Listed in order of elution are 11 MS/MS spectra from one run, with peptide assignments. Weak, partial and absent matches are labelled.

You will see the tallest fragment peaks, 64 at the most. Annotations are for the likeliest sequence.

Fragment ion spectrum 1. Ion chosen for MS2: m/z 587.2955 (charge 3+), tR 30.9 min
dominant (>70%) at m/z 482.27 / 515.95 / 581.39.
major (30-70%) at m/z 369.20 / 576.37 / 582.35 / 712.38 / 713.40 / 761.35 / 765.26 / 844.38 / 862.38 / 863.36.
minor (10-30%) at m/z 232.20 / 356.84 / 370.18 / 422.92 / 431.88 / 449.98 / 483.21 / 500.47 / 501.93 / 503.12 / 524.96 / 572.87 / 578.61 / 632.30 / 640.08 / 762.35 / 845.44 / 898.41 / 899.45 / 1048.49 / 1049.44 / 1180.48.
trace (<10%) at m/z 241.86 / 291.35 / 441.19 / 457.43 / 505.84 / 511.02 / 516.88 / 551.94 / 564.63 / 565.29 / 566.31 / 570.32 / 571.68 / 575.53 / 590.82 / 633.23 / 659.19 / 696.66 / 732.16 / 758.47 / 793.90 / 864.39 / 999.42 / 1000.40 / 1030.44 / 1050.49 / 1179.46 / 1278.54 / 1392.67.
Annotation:
* 232.20 = y2 +GR
* 369.20 = y3 +H
* 482.27 = y4 +I
* 241.86 = y4²⁺
* 581.39 = y5 +V
* 291.35 = y5²⁺
* 712.38 = y6 +M
* 356.84 = y6²⁺
* 898.41 = y7 +W
* 449.98 = y7²⁺
* 999.42 = y8 +T
* 500.47 = y8²⁺
* 564.63 = y9²⁺ +E
* 503.12 = b3 +(tmt)-N(deam)SA
* 632.30 = b4 +E
* 761.35 = b5 +E
* 862.38 = b6 +T
* 431.88 = b6²⁺
* 1048.49 = b7 +W
* 524.96 = b7²⁺
* 1179.46 = b8 +M
* 1278.54 = b9 +V
* 640.08 = b9²⁺
* 765.26 = b11²⁺ +IH
* 844.38 = b6-H2O
* 422.92 = b6-H2O²⁺
* 1030.44 = b7-H2O
* 515.95 = b7-H2O²⁺
* 370.18 = y3 13C
* 483.21 = y4 13C
* 582.35 = y5 13C
* 633.23 = b4 13C
* 762.35 = b5 13C
* 845.44 = b6-H2O 13C
* 863.36 = b6 13C
Likeliest peptide: (tmt)-N(deam)SAEETWMVIHGR
Reliability: good, 95%

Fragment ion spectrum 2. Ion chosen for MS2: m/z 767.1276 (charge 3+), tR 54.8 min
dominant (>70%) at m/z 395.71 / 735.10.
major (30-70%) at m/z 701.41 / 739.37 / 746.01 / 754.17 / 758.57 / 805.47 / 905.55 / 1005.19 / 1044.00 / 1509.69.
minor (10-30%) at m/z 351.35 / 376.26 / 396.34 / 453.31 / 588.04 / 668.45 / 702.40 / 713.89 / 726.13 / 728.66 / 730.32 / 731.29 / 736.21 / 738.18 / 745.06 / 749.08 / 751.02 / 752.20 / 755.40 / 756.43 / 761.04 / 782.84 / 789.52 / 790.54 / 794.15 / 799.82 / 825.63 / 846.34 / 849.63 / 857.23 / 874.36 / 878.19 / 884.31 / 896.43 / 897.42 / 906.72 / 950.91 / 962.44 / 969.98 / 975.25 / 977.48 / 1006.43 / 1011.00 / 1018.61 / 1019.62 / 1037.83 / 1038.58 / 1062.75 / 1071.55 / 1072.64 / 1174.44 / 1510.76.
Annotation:
* 376.26 = y1 +K(tmt)
* 790.54 = y3 +GK(tmt)
* 395.71 = y3²⁺
* 905.55 = y4 +N(deam)
* 453.31 = y4²⁺
* 1018.61 = y5 +L
* 588.04 = y7²⁺ +GV
* 857.23 = y12²⁺
* 1509.69 = b12
* 962.44 = b14²⁺ +GK(tmt)
* 701.41 = b4 or y9²⁺
* 906.72 = y4 13C
* 1510.76 = b12 13C
Likeliest peptide: (tmt)-NNENPTLLGVLN(deam)GK(tmt)K(tmt)
Reliability: firm, 99%

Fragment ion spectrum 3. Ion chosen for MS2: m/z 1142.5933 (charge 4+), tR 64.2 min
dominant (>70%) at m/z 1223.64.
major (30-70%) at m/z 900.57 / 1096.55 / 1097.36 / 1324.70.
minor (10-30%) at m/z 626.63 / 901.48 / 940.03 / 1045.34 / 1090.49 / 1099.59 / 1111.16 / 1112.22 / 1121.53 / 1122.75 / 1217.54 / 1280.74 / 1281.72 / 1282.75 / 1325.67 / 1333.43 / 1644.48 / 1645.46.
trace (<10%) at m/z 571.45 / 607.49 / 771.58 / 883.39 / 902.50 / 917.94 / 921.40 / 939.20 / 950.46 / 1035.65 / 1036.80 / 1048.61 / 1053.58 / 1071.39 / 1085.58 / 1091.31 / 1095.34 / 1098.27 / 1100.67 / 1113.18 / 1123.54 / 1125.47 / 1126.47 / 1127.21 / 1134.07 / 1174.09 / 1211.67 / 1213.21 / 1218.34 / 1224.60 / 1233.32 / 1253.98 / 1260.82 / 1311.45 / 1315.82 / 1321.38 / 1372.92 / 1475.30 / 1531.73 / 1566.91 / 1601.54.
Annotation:
* 607.49 = y4
* 1048.61 = y9
* 939.20 = y14²⁺
* 1211.67 = y19²⁺
* 1324.70 = y21²⁺ +PE
* 1475.30 = y24²⁺ +TSI
* 1045.34 = y26³⁺ +PS
* 1644.48 = y28²⁺ +PG
* 1223.64 = y32³⁺
* 1333.43 = y35³⁺ +SLE
* 571.45 = b3 +(tmt)-LLD
* 771.58 = b5 +SL
* 900.57 = b6 +E
* 1280.74 = b10
* 1531.73 = b13 +PGP
* 1096.55 = y28³⁺ or y17²⁺
* 901.48 = b6 13C
Likeliest peptide: (tmt)-LLDSLEPPGEPGPSTSIPEN(deam)DTVDGREEK(tmt)PAASDSSGK(tmt)
Reliability: fair, 65%
Alternative assignments: (tmt)-LLDSLEPPGEPGPSTSIPENDTVDGREEK(tmt)PAASDSSGK(tmt) selected as M+1 - speculative, 15%; none of these - speculative, 20%
Deamidation and a 13C precursor both add about 1 Da.

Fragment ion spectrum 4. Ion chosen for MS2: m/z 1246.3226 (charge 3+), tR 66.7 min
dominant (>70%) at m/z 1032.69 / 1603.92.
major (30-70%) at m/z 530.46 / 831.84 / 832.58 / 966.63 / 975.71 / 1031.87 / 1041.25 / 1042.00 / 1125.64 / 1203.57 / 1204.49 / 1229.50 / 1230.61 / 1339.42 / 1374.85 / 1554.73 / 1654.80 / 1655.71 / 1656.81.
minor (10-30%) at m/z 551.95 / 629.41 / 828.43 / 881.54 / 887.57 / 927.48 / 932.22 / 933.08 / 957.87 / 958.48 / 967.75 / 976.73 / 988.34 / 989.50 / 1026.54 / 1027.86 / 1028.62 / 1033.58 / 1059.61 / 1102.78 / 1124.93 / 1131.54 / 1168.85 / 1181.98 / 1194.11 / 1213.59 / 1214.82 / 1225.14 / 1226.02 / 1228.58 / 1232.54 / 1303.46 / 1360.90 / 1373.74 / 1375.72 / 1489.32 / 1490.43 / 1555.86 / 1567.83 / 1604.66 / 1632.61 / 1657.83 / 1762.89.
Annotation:
* 530.46 = y3 +GPK(tmt)
* 629.41 = y4 +V
* 887.57 = y6 +EE
* 988.34 = y7 +T
* 1059.61 = y8 +A
* 1373.74 = y11 +ENA
* 1654.80 = y14 +PAL
* 828.43 = y14²⁺
* 1374.85 = y24²⁺
* 1102.78 = b6
* 551.95 = b6²⁺
* 831.84 = b11²⁺
* 881.54 = b12²⁺ +V
* 932.22 = b13²⁺ +T
* 975.71 = b14²⁺ +S
* 1041.25 = b15²⁺ +M
* 1124.93 = b17²⁺ +PA
* 1181.98 = b18²⁺ +L
* 1303.46 = b20²⁺ +EN
* 1489.32 = b24²⁺
* 966.63 = b14-H2O²⁺
* 989.50 = y7 13C
* 1655.71 = y14 13C
Likeliest peptide: (tmt)-ASLK(tmt)EDSTQEDVTSMPALENAATEEVGPK(tmt) selected as M+2
Reliability: tentative, 55%
Alternative assignments: (tmt)-ASLK(tmt)EDSTQEDVTSMPALEN(deam)AATEEVGPK(tmt) selected as M+1 - tentative, 40%
Deamidation and a 13C precursor both add about 1 Da.

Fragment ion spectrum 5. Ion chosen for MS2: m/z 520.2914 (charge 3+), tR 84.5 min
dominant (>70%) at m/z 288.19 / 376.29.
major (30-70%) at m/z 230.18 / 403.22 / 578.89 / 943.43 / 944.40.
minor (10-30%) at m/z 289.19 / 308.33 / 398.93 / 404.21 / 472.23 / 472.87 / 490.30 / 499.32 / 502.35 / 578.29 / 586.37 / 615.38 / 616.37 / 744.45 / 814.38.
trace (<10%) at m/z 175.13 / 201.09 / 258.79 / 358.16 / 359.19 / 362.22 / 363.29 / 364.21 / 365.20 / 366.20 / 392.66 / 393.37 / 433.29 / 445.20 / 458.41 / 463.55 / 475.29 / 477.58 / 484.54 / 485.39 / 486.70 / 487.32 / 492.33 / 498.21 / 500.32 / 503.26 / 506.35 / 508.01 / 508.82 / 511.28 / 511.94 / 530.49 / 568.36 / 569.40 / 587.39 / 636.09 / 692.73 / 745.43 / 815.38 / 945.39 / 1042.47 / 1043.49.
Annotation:
* 175.13 = y1 +R
* 288.19 = y2 +L
* 403.22 = y3 +D
* 258.79 = y4²⁺ +I
* 615.38 = y5 +V
* 308.33 = y5²⁺
* 744.45 = y6 +E
* 486.70 = y7²⁺ +C(nem)
* 499.32 = b3 +(tmt)-LGV
* 586.37 = b4 +S
* 814.38 = b5 +C(nem)
* 943.43 = b6 +E
* 472.23 = b6²⁺
* 578.29 = b8²⁺ +VI
* 498.21 = y4-H2O
* 568.36 = b4-H2O
* 398.93 = b5-H2O²⁺
* 1042.47 = b7 or y8-NH3
* 404.21 = y3 13C
* 500.32 = b3 13C
* 587.39 = b4 13C
* 616.37 = y5 13C
* 745.43 = y6 13C
* 815.38 = b5 13C
Likeliest peptide: (tmt)-LGVSC(nem)EVIDLR selected as M+1
Reliability: firm, 99%

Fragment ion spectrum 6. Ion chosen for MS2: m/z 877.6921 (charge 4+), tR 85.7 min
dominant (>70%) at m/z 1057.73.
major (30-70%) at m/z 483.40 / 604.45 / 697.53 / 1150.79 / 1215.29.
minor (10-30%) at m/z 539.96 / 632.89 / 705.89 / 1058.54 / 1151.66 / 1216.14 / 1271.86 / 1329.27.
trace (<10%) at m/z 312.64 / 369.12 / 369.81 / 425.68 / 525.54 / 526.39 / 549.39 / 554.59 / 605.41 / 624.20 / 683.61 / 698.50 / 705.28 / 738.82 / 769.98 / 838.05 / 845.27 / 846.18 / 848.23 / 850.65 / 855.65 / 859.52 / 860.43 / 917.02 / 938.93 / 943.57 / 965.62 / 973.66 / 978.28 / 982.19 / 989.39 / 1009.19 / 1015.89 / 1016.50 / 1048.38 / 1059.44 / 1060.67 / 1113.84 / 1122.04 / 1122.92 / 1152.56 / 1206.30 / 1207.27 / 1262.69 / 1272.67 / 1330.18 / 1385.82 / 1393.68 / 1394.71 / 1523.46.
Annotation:
* 549.39 = y5
* 859.52 = y14²⁺
* 917.02 = y15²⁺ +D
* 973.66 = y16²⁺ +L
* 1009.19 = y17²⁺ +A
* 1057.73 = y18²⁺ +P
* 1122.04 = y19²⁺ +E
* 1150.79 = y20²⁺ +G
* 1215.29 = y21²⁺ +E
* 1271.86 = y22²⁺ +I
* 1329.27 = y23²⁺ +D
* 1385.82 = y24²⁺ +L
* 624.20 = b4
* 312.64 = b4²⁺
* 965.62 = b7 +LLD
* 483.40 = b7²⁺
* 539.96 = b8²⁺ +I
* 604.45 = b9²⁺ +E
* 632.89 = b10²⁺ +G
* 1393.68 = b11 +E
* 697.53 = b11²⁺
* 1523.46 = b25²⁺
Likeliest peptide: (tmt)-AAHDLLDIEGEPALDC(nem)RPIQETTDSISSR selected as M+1
Reliability: firm, 99%

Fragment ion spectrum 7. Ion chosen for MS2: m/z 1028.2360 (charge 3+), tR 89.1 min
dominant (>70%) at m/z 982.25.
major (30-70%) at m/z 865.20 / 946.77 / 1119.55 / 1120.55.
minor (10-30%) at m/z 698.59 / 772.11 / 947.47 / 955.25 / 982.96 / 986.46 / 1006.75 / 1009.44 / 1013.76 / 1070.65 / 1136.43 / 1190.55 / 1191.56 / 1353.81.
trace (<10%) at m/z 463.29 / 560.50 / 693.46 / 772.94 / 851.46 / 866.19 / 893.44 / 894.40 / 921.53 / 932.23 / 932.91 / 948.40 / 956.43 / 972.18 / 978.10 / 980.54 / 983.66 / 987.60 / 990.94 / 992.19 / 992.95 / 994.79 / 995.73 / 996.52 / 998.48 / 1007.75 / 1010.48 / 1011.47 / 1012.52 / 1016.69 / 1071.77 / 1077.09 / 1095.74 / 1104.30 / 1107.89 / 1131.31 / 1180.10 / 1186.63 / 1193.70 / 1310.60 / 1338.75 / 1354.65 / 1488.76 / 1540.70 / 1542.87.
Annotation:
* 463.29 = y2 +SK(tmt)
* 693.46 = y4 +TE
* 893.44 = y6 +SL
* 1119.55 = y8 +PE
* 560.50 = y8²⁺
* 1190.55 = y9 +A
* 698.59 = b9²⁺
* 1542.87 = b10 +F
* 772.11 = b10²⁺
* 865.20 = b11²⁺ +W
* 946.77 = b12²⁺ +Y
* 982.25 = b13²⁺ +A
* 983.66 = y15-H2O²⁺
* 1070.65 = a6
* 1353.81 = b20²⁺ or y10
* 1120.55 = y8 13C
* 1191.56 = y9 13C
Likeliest peptide: (tmt)-VK(tmt)EPGESPIFWYAPESLTESK(tmt) selected as M+1
Reliability: good, 90%

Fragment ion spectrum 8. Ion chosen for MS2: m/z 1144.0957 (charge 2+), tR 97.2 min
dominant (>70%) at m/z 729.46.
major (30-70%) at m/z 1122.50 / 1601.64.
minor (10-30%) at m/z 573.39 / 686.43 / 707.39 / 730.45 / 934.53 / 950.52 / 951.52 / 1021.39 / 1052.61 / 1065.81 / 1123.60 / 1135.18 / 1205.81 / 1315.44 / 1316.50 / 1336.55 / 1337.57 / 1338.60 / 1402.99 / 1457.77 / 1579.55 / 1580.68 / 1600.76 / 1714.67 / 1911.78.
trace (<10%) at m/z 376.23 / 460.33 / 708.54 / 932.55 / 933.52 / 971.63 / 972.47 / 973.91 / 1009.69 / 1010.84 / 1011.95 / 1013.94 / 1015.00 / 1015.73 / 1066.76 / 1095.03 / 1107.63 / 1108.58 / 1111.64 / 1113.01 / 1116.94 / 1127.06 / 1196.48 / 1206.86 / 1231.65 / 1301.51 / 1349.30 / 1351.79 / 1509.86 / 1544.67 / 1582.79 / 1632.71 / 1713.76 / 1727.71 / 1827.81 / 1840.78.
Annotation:
* 376.23 = y1 +K(tmt)
* 707.39 = y4 +FLA
* 950.52 = y6 +QD
* 1065.81 = y7 +D
* 1315.44 = y9 +YS
* 1600.76 = y11 +GC(nem)
* 1713.76 = y12 +L
* 460.33 = b2 +(tmt)-TE
* 573.39 = b3 +L
* 686.43 = b4 +L
* 971.63 = b6 +GC(nem)
* 1336.55 = b9 +YSD
* 1579.55 = b11 +QD
* 932.55 = y6-H2O
* 1582.79 = y11-H2O
* 708.54 = y4 13C
* 972.47 = b6 13C
* 1066.76 = y7 13C
Likeliest peptide: (tmt)-TELLGC(nem)YSDQDFLAK(tmt) selected as M+1
Reliability: fair, 65%
Alternative assignments: (tmt)-TELLGC(nem)YSDQ(deam)DFLAK(tmt) - speculative, 30%
Deamidation and a 13C precursor both add about 1 Da.

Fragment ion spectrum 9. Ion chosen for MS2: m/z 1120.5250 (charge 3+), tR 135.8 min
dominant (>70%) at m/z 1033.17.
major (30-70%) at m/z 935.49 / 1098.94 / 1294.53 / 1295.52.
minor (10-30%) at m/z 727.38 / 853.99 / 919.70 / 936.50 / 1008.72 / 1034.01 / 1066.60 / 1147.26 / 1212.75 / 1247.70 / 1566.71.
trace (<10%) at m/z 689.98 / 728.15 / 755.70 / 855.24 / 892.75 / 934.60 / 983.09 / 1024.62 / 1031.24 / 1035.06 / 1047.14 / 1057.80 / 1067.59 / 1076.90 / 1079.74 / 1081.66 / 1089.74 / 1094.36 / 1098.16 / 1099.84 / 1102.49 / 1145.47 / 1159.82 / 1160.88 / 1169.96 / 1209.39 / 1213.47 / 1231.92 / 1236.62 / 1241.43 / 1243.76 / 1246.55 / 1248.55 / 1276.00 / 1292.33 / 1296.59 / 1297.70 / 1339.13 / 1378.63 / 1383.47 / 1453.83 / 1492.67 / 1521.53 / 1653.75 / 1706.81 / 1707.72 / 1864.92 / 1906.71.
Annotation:
* 935.49 = y6
* 1066.60 = y7 +M
* 1294.53 = y8 +C(nem)
* 1246.55 = b10
* 1492.67 = b12 +MD
* 1706.81 = b14 +DV
* 853.99 = b14²⁺
* 919.70 = b15²⁺ +M
* 1033.17 = b17²⁺ +QV
* 1147.26 = b18²⁺ +C(nem)
* 1212.75 = b19²⁺ +M
* 727.38 = a5
* 936.50 = y6 13C
* 1067.59 = y7 13C
* 1295.52 = y8 13C
* 1707.72 = b14 13C
Likeliest peptide: (tmt)-ADEPIADYAAMDDVMQVC(nem)MPEEGFK(tmt) selected as M+1
Reliability: good, 90%

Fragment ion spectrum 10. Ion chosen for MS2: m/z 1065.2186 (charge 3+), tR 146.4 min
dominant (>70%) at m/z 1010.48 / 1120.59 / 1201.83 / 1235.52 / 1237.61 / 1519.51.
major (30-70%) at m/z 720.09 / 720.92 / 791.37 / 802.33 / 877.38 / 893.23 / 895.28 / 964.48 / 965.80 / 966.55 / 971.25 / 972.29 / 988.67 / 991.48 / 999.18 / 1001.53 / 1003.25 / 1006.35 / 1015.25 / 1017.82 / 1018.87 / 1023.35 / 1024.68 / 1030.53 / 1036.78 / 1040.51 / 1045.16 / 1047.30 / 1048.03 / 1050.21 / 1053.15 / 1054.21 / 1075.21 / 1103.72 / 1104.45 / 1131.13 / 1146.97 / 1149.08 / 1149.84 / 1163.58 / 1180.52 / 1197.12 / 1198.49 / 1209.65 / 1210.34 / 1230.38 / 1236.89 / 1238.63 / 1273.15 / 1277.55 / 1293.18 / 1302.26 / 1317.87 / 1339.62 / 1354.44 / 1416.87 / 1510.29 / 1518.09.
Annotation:
* 1317.87 = y8
* 1416.87 = y9 +V
* 1237.61 = y18²⁺
* 1302.26 = y19²⁺ +E
* 791.37 = b5
* 1104.45 = b8 +PSQ(deam)
* 1235.52 = b9 +M
* 1339.62 = b18²⁺
* 1510.29 = b21²⁺ +PLM
Likeliest peptide: (tmt)-DFVEAPSQ(deam)MLENWVWEK(tmt)EPLMR
Reliability: speculative, 20%
Alternative assignments: (tmt)-DFVEAPSQMLENWVWEK(tmt)EPLMR selected as M+1 - speculative, 20%; none of these - tentative, 60%
Deamidation and a 13C precursor both add about 1 Da.

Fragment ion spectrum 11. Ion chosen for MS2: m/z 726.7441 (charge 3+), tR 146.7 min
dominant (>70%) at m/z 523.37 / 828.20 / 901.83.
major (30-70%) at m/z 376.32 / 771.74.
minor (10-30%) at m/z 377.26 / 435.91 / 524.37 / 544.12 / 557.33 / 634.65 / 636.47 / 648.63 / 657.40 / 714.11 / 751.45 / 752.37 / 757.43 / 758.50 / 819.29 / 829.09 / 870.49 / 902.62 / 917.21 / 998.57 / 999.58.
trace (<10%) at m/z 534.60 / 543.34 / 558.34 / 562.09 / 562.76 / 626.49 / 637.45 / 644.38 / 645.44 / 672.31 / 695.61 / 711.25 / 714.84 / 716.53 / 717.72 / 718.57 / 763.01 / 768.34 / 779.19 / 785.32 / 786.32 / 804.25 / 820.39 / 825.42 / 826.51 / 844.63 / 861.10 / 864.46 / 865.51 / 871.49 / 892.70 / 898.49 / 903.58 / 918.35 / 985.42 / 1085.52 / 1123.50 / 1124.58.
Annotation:
* 376.32 = y1 +K(tmt)
* 523.37 = y2 +F
* 636.47 = y3 +L
* 751.45 = y4 +D
* 864.46 = y5 +I
* 557.33 = b3 +(tmt)-NNV
* 644.38 = b4 +S
* 757.43 = b5 +L
* 870.49 = b6 +L
* 435.91 = b6²⁺
* 998.57 = b7 +Q
* 1085.52 = b8 +S
* 543.34 = b8²⁺
* 657.40 = b9²⁺ +C(nem)
* 714.11 = b10²⁺ +I
* 771.74 = b11²⁺ +D
* 828.20 = b12²⁺ +L
* 901.83 = b13²⁺ +F
* 377.26 = y1 13C
* 524.37 = y2 13C
* 558.34 = b3 13C
* 752.37 = y4 13C
* 758.50 = b5 13C
* 865.51 = y5 13C
* 871.49 = b6 13C
* 999.58 = b7 13C
Likeliest peptide: (tmt)-NNVSLLQSC(nem)IDLFK(tmt) selected as M+1
Reliability: firm, 99%

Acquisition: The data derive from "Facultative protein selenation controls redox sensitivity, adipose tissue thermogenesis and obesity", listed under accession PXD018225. Species of origin: Mus musculus. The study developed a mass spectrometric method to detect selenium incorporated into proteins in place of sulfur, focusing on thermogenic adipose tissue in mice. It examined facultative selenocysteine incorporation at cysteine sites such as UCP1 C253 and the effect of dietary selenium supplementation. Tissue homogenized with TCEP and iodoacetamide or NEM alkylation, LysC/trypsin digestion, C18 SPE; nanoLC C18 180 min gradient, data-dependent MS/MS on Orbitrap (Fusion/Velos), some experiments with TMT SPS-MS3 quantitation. Protein digestion was performed with trypsin. How were the spectra acquired? On LTQ Orbitrap Velos, using CID. Expect fragment mass errors of up to 0.5 m/z.